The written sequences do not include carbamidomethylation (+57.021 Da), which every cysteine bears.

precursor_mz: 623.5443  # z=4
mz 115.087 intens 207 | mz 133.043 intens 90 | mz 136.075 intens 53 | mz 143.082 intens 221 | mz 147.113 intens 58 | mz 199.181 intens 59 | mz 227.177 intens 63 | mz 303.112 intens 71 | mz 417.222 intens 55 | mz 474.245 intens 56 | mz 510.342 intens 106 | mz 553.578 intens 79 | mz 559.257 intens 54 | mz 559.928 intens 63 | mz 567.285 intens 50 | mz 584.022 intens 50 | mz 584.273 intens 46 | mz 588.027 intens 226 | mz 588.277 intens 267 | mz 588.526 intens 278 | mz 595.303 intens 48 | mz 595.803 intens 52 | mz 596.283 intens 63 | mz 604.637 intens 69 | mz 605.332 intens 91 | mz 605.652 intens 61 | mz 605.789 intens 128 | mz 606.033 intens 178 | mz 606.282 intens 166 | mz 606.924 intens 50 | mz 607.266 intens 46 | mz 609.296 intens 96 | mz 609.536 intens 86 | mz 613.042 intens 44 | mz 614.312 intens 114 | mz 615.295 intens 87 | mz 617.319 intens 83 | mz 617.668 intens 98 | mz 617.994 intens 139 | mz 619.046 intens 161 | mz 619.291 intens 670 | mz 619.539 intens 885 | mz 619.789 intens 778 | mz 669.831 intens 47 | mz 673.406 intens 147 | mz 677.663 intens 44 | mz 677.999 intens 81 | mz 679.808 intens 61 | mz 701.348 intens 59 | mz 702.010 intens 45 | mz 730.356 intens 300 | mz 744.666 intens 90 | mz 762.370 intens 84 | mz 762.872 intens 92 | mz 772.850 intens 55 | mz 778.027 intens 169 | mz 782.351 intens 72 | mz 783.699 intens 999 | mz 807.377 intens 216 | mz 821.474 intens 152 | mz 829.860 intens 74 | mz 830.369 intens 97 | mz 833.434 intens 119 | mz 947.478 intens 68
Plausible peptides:
1. AACSAHQNKWGFWNCYLHLK - 0.99
Modifications: only the fixed ones
Calculated mass: 2490.1474 Da
Error: +0.3 ppm
Matched intensity: 78%
Bond coverage: 14 of 19
Residues the ladder does not order: H6-K9, W10-G11, L17-H18
What each peak is: [(115.087, "a2"), (133.043, "imm. C(cam)"), (136.075, "imm. Y"), (143.082, "b2"), (147.113, "y1"), (303.112, "b3"), (417.222, "y6²⁺"), (474.245, "y7²⁺"), (510.342, "y4"), (553.578, "b14³⁺"), (567.285, "y8²⁺"), (588.027, "y18⁴⁺"), (588.277, "y18⁴⁺ 13C"), (588.526, "y18⁴⁺ 13C2"), (605.789, "y19⁴⁺"), (606.282, "b11²⁺"), (606.924, "b15³⁺"), (619.046, "precursor-H2O⁴⁺"), (619.291, "precursor-NH3⁴⁺"), (619.539, "precursor-NH3⁴⁺ 13C"), (619.789, "precursor-NH3⁴⁺ 13C2"), (673.406, "y5"), (677.663, "y15³⁺"), (677.999, "y15³⁺ 13C"), (679.808, "b12²⁺"), (701.348, "y16³⁺"), (730.356, "y17³⁺"), (744.666, "b18³⁺"), (762.370, "y11²⁺"), (762.872, "y11²⁺ 13C"), (772.850, "b13²⁺"), (782.351, "b19³⁺"), (783.699, "y18³⁺"), (807.377, "y19³⁺"), (829.860, "b14²⁺"), (830.369, "b14²⁺ 13C"), (833.434, "y6"), (947.478, "y7")]

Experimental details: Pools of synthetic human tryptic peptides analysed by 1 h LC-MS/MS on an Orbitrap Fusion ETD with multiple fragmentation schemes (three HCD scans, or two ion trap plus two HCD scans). Recorded for this sample: run type: standard. Frag. method: HCD. Sample: chemically synthesised peptides.